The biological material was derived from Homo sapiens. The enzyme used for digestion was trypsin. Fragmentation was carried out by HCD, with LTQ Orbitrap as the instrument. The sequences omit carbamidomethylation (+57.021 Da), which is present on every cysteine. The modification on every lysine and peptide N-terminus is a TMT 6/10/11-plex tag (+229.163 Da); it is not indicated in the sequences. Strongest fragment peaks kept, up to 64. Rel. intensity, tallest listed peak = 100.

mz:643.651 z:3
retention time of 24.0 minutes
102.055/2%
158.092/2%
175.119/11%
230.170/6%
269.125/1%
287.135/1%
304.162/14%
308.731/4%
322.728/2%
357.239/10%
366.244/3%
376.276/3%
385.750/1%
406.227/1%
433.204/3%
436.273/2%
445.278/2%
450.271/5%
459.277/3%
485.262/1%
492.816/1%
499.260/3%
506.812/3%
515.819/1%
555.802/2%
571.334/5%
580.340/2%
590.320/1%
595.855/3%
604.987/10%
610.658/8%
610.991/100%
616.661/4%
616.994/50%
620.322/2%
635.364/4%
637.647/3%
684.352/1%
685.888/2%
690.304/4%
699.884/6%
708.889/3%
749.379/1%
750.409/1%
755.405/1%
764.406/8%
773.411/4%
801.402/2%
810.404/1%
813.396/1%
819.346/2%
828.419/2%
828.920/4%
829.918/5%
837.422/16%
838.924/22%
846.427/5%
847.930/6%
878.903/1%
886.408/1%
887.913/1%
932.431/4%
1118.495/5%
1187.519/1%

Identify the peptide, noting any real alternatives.
* GKS[+79.9663]GELEQEEER 0.99

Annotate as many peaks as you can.
175.119 (y1); 304.162 (y2); 433.204 (y3); 690.304 (y5); 819.346 (y6); 932.431 (y7); 1118.495 (y9); 322.728 (b2++); 406.227 (b3++); 499.260 (b5++); 555.802 (b6++); 620.322 (b7++); 684.352 (b8++); 813.396 (b10++); 158.092 (y1-NH3); 287.135 (y2-NH3); 1187.519 (y10-H3PO4); 357.239 (b3-H3PO4++); 385.750 (b4-H3PO4++); 450.271 (b5-H3PO4++); 506.812 (b6-H3PO4++); 571.334 (b7-H3PO4++); 635.364 (b8-H3PO4++); 699.884 (b9-H3PO4++); 764.406 (b10-H3PO4++); 828.920 (b11-H3PO4++); 610.991 (precursor-H3PO4+++); 637.647 (precursor-H2O+++); 102.055 (immonium E); 230.170 (whole tag)

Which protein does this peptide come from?
Chromogranin-A (CHGA, P10645), residues 320 to 331.

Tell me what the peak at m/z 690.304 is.
m/z 690.304: y5, the last 5 residues (QEEER), charge 1+.

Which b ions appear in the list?
b2, b3, b5, b6, b7, b8 and b10.

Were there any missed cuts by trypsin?
1 left uncut: after K2.